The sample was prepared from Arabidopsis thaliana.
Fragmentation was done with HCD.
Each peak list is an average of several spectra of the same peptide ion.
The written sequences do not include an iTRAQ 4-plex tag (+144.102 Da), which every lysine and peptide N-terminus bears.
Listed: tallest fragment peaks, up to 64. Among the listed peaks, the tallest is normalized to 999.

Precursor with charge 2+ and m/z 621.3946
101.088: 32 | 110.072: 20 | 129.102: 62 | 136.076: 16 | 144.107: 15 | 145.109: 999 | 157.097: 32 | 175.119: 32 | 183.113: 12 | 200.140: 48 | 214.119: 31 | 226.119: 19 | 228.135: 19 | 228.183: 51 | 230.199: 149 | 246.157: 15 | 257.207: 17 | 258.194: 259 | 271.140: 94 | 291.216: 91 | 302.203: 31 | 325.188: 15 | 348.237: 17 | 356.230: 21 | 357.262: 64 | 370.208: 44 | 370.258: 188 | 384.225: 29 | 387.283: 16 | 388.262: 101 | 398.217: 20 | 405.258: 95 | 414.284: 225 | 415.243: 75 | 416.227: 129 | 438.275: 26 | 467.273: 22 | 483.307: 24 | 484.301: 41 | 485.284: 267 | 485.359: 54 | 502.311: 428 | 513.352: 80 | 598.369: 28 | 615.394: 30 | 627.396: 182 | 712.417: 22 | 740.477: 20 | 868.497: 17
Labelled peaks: 405.258 y2 | 502.311 y3 | 615.394 y4 | 258.194 b1 | 357.262 b2 | 414.284 b3 | 513.352 b4 | 627.396 b5 | 740.477 b6 | 484.301 y3-H2O | 485.284 y3-NH3 | 598.369 y4-NH3 | 712.417 y5-NH3 | 868.497 y7-NH3 | 230.199 a1 | 485.359 a4 | 129.102 internal VG-CO | 157.097 internal VG | 200.140 internal NI-CO | 214.119 internal VN | 228.135 internal NI | 271.140 internal GVN | 325.188 internal NIP | 370.208 internal VGVN | 370.258 internal PK | 384.225 internal GVNI | 145.109 whole tag
Possible peptides:
1. IVGVNIPKN 0.99
Calculated mass: 1240.7747 Da
Bond coverage: 7 of 8
Protein: Large ribosomal subunit protein uL3c (RPL3A, Q9SKX4)